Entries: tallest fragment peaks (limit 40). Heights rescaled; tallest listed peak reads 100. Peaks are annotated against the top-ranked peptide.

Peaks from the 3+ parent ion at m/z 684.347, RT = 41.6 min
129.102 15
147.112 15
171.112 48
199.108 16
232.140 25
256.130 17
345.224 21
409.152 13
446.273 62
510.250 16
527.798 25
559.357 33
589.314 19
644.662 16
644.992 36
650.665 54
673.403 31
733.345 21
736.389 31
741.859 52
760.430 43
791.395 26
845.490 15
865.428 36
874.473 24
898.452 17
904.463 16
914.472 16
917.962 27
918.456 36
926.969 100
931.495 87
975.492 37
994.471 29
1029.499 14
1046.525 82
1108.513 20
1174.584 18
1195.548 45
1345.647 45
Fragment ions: 232.140 = y2 +GR, 345.224 = y3 +I, 446.273 = y4 +T, 559.357 = y5 +L, 673.403 = y6 +N, 760.430 = y7 +S, 874.473 = y8 +N, 931.495 = y9 +G, 1046.525 = y10 +D, 1174.584 = y11 +Q, 1345.647 = y13 +GN, 741.859 = y14++ +H, 791.395 = y15++ +V, 898.452 = y17++ +TI, 926.969 = y18++ +G, 975.492 = y19++ +P, 650.665 = y19+++, 199.108 = b2 +TP, 256.130 = b3 +G, 914.472 = y9-NH3, 1029.499 = y10-NH3, 733.345 = y14-NH3++, 917.962 = y18-H2O++, 918.456 = y18-NH3++, 171.112 = a2
Putative peptide: TPGTIVHGNQDGNSNLTIGR, probability 0.70 or TPGTLVHGNQDGNSNLTIGR, probability 0.30
The I/L forms fit the peaks equally well.
Observed mass: 2050.019 Da

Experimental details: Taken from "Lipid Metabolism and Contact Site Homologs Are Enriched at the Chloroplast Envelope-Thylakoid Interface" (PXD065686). The sample originates from Lathyrus oleraceus. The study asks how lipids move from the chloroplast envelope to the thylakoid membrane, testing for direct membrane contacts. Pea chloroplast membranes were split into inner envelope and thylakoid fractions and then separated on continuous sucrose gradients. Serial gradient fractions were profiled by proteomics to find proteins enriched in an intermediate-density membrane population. The sample: material: chloroplast membrane fraction; extract: sucrose gradient membrane fraction, in-gel tryptic digest. Digestion of the proteins employed trypsin. The experiment used Orbitrap Eclipse as its mass spectrometer.